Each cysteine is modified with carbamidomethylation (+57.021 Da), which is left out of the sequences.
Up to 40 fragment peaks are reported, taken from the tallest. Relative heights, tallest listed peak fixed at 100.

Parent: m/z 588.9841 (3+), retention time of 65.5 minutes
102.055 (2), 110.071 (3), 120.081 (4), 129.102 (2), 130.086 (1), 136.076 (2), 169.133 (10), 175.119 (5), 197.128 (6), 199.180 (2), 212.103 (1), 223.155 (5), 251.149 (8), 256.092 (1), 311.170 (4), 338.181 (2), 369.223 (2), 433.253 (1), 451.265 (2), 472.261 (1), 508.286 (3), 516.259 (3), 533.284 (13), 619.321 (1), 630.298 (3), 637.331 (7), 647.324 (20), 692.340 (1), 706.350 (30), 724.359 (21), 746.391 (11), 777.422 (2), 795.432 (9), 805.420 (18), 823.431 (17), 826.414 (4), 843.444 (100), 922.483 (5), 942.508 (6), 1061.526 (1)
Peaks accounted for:
mz,ion
102.06,imm(E)
110.07,imm(H)
120.08,imm(F)
169.13,internal VP-CO
175.12,y1
197.13,internal VP
212.10,internal NP
223.16,a2
251.15,b2
311.17,internal PVN
338.18,b3
433.25,b4-H2O
451.27,b4
508.29,b5
516.26,y4-NH3
533.28,y4
619.32,b6-H2O
630.30,y5-NH3
637.33,b6
647.32,y5
706.35,b7-H2O
724.36,b7
746.39,y6
795.43,a8
805.42,b8-H2O
823.43,b8
826.41,y7-NH3
843.44,y7
942.51,y8
Best hit: HISLGESVVPVNPNFR
Confidence: 99%
Mass error: -0.8 ppm | Intensity explained: 94% | Bond coverage: 12 of 15 | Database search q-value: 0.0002 | Source protein: Dynein heavy chain at 62B (Dhc62B, Q7KVA7) | Organism: Drosophila melanogaster | Precursor neutral mass: 1763.930 Da | Stretches of unproven order: H1-I2, P13-F15

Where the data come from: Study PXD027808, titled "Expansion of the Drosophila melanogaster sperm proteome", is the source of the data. Sample source (organism): Drosophila melanogaster. Sperm in LDS buffer with reducing agent, 1D SDS-PAGE, in-gel trypsin digestion; nano C18 EASY-spray column, 120 min acetonitrile gradient; Q Exactive, data-dependent Top 20 MS/MS. The sample: strain: w1118; material: sperm from seminal vesicles; time: 7 days old; medium: cornmeal medium. The peptides come from proteins digested with trypsin. The measurements were made on Q Exactive.